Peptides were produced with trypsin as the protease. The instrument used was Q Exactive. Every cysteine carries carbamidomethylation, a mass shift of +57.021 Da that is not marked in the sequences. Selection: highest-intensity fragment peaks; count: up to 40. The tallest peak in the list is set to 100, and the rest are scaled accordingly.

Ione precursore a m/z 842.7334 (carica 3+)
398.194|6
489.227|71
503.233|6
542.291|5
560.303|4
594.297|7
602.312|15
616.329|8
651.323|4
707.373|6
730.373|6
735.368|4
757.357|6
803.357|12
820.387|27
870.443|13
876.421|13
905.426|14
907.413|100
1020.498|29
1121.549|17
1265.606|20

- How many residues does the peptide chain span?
  21 amino acid residues.

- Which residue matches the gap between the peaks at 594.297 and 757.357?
  A residue mass of 163.063, that of tyrosine (Y), matches the observed gap of 163.060.

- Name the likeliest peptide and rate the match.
  1. YFSPVYLFDEGSTISW[+31.9898]IPCGR: 0.90

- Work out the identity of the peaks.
  907.413 -> y7, 489.227 -> y4, 1020.498 -> y8, 820.387 -> y6, 1265.606 -> y11, 1121.549 -> y9, 602.312 -> y5, 870.443 -> b7, 876.421 -> y15-H2O++, 803.357 -> y6-NH3, 594.297 -> b5, 757.357 -> b6